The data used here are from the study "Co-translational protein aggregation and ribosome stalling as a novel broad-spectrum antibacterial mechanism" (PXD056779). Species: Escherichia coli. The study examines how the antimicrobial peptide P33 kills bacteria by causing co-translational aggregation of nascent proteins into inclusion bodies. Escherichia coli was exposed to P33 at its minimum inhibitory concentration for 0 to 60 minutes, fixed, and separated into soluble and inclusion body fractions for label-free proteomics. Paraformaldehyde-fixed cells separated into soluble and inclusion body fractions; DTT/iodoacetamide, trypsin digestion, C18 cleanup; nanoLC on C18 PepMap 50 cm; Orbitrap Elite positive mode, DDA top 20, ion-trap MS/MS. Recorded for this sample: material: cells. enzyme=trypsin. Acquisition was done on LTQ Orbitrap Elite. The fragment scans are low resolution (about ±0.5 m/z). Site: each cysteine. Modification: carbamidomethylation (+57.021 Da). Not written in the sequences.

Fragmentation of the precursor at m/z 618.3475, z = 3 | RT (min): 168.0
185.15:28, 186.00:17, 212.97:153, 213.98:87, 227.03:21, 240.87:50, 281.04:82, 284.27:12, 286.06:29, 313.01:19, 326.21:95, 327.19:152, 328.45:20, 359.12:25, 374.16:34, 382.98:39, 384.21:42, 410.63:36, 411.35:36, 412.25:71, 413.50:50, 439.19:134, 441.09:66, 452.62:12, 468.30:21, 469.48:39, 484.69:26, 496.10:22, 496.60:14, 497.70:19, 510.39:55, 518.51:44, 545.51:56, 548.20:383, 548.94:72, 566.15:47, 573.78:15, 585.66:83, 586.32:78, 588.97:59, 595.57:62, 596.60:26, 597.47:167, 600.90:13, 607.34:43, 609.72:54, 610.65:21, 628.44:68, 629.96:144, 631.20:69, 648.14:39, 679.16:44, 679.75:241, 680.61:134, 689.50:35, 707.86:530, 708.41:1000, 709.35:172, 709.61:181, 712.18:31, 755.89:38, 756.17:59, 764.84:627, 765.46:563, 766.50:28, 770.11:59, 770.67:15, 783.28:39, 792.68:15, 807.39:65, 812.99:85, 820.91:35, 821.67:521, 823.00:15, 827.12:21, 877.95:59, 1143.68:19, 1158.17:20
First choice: KVPVMIHRAILGSM(+15.99)ER, more likely than not
Ions assigned: b4(2+) at 212.97; b11(2+) at 629.96; y6 at 708.41; y6+i at 709.35; y13(2+) at 764.84; y7 at 821.67